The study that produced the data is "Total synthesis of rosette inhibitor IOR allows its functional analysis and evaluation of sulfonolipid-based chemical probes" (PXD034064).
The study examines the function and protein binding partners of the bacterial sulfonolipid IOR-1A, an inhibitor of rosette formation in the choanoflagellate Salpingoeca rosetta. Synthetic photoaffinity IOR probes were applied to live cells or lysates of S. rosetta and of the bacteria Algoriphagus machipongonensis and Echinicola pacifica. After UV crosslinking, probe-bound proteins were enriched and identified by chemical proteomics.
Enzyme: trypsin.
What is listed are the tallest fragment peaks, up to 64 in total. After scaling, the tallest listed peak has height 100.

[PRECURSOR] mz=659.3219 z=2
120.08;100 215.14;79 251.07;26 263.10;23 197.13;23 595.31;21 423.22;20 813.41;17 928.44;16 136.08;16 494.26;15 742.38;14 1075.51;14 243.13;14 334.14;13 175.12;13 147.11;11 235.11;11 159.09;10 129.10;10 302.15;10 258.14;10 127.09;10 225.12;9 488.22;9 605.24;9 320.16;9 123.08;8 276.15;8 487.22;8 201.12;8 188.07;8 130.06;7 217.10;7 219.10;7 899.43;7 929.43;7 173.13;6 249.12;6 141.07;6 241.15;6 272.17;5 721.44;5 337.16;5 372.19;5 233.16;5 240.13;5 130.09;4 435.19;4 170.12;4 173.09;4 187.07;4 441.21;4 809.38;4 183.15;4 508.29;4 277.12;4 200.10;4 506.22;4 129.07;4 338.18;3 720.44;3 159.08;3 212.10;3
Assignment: ELFDAFTAFEK
How sure: very strong
Not ruled out: n/a
Calculated monoisotopic mass: 1316.6289 Da
Explained intensity: 64%
From protein: Crooked neck protein (PTSG_07502, F2UIX0)
Protein positions: 279-289
Protein's organism: Salpingoeca rosetta
Residues whose order the peaks leave open: E1-L2
What each peak is: F immonium = 120.08; y1-H2O = 129.10; y1-NH3 = 130.09; y1 = 147.11; internal-DA-CO = 159.08; internal-TA = 173.09; internal-DA = 187.07; a2 = 215.14; b2-H2O = 225.12; internal-FD-CO = 235.11; b2 = 243.13; internal-FT = 249.12; y2-H2O = 258.14; internal-FD = 263.10; y2 = 276.15; internal-FE = 277.12; internal-AFT-H2O = 302.15; internal-AFT = 320.16; internal-FDA = 334.14; b3-H2O = 372.19; y3 = 423.22; internal-DAFT = 435.19; b4-H2O = 487.22; y4 = 494.26; y5 = 595.31; y6 = 742.38; y7 = 813.41; y8 = 928.44; y9 = 1075.51